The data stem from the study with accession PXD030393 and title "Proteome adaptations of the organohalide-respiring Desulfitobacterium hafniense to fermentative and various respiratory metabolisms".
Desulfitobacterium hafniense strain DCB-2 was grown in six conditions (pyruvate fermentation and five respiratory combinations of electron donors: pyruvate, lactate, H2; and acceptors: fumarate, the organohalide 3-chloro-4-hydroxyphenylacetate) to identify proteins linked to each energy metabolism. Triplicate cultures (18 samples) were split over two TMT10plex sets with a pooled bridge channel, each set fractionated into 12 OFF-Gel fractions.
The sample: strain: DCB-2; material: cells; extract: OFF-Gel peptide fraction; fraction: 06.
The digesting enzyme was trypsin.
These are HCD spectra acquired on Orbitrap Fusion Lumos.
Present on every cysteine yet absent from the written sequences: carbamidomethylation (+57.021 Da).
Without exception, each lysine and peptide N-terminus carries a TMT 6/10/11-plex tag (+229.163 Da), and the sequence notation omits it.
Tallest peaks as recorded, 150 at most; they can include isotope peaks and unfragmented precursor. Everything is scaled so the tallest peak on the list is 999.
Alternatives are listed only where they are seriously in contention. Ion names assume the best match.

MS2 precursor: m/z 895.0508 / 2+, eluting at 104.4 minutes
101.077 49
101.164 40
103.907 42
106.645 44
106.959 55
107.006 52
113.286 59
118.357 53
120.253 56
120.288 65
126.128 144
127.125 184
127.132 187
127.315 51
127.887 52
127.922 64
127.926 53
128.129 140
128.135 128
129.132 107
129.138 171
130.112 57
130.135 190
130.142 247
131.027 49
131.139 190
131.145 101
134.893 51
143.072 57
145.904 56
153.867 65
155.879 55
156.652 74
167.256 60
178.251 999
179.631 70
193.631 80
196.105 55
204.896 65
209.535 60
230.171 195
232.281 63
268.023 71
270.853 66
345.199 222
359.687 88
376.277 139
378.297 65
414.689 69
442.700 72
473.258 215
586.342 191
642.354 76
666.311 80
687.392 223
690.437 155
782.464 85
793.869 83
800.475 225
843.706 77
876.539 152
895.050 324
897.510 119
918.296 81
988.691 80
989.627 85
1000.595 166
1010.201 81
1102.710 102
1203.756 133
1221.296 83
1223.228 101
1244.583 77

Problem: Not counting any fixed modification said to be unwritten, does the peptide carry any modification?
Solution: No.

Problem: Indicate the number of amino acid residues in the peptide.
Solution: Its length is 12 residues.

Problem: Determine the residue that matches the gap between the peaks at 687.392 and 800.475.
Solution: With a residue mass of 113.084, leucine or isoleucine (L/I) matches the gap of 113.083.

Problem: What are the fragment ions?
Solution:
376.277: y(1) +K
690.437: y(4) +SNL
876.539: y(6) +SV
989.627: y(7) +L
1102.710: y(8) +I
1203.756: y(9) +T
345.199: b(1) +D
473.258: b(2) +Q
586.342: b(3) +I
687.392: b(4) +T
800.475: b(5) +I
1000.595: b(7) +LS
782.464: b(5)-18
895.050: parent^2+
230.171: intact tag
126.128: tag reporter
127.125: tag reporter
127.132: tag reporter
128.129: tag reporter
128.135: tag reporter
129.132: tag reporter
129.138: tag reporter
130.135: tag reporter
130.142: tag reporter
131.139: tag reporter
131.145: tag reporter

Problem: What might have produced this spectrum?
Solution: DQITILSVSNLK
Reliability: secure, 99%
Alternatives: n/a

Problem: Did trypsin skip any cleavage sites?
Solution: None present.

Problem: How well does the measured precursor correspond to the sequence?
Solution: The deviation from the calculated m/z of 895.0454 is +6.0 ppm.

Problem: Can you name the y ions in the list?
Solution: y1, y4, y6, y7, y8 and y9.